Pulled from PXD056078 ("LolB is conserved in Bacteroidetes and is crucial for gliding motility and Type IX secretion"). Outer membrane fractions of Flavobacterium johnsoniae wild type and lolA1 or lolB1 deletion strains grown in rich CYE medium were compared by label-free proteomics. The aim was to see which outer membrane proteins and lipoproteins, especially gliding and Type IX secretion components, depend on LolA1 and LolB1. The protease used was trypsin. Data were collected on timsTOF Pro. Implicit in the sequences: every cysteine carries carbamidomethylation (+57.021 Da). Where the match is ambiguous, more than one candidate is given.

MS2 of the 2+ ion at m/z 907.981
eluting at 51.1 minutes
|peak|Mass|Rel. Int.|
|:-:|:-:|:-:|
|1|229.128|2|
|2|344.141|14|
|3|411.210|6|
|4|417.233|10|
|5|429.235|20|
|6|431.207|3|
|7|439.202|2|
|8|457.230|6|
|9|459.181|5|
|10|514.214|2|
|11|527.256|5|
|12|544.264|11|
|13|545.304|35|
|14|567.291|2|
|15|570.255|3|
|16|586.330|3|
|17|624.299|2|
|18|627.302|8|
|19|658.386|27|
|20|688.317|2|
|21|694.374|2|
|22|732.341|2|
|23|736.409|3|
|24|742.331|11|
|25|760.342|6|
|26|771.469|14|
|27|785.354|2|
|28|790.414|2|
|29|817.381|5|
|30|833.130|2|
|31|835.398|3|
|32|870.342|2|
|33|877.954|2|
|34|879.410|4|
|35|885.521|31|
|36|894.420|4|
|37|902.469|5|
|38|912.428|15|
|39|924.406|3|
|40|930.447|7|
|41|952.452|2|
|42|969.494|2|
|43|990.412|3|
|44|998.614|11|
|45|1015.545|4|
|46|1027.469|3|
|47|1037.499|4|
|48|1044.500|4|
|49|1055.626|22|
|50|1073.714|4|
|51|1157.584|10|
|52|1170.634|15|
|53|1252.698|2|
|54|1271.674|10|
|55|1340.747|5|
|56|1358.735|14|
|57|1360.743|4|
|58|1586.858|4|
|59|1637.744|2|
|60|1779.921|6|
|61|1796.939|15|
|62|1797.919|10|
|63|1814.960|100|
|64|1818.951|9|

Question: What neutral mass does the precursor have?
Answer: Applying (m/z − 1.00728) × 2 yields 1813.947 Da.

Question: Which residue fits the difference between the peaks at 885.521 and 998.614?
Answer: The residue mass of leucine or isoleucine (L/I) is 113.084, which matches the gap of 113.093.

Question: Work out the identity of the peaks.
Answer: y4 (545.304) | y5 (658.386) | y6 (771.469) | y7 (885.521) | y8 (998.614) | y9 (1055.626) | y10 (1170.634) | y11 (1271.674) | y12 (1358.735) | y13++ (736.409) | y14 (1586.858) | b3 (344.141) | b4 (457.230) | b5 (544.264) | b7 (760.342) | b9 (930.447) | b10 (1044.500) | b11 (1157.584) | b6-H2O (627.302) | b7-H2O (742.331) | b9-H2O (912.428) | b10-NH3 (1027.469) | a4 (429.235) | a7 (732.341) | prec (1814.960)

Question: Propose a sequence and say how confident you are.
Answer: LDDISTDGLNLIQEIR
Confidence: 99%

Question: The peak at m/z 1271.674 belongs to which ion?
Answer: m/z 1271.674 is y11: the last 11 residues (TDGLNLIQEIR), charge 1+.

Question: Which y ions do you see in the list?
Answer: y4, y5, y6, y7, y8, y9, y10, y11, y12, y13 and y14.